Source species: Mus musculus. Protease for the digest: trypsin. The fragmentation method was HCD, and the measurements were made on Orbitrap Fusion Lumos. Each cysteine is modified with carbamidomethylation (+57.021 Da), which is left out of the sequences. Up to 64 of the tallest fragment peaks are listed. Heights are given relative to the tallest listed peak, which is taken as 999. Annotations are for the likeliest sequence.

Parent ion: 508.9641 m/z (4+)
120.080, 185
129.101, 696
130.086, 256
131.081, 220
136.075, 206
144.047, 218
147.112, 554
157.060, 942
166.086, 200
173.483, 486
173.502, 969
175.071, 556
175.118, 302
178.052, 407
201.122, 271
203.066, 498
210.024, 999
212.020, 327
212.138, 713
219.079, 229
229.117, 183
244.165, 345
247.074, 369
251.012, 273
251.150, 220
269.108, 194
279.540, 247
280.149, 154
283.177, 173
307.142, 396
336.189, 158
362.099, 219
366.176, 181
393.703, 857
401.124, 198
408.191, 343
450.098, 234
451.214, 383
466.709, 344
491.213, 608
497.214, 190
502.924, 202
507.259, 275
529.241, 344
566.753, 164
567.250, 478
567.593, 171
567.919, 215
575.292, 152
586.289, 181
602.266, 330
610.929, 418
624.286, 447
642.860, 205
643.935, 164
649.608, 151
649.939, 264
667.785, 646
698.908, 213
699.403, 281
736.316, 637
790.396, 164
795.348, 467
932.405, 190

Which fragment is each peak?
147.112  y1 +K
307.142  y2 +C
408.191  y3 +T
507.259  y4 +V
795.348  y6 +CQ
932.405  y7 +H
466.709  y7^2
566.753  y9^2 +AE
602.266  y10^2 +A
667.785  y11^2 +M
736.316  y12^2 +H
491.213  y12^3
567.250  y14^3 +DI
610.929  y15^3 +M
203.066  b2 +SD
129.101  y1-18
130.086  y1-17
175.071  a2
362.099  internal DMD
366.176  internal DIH
497.214  internal MDIH

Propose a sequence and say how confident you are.
* SDMDIHMAAEHCQVTCK | 99%

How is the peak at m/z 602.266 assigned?
The ion y10^2 gives the peak at m/z 602.266; it corresponds to the last 10 residues (AAEHCQVTCK), charge 2+.

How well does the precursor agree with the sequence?
The expected m/z is 508.9640, making the error +0.1 ppm.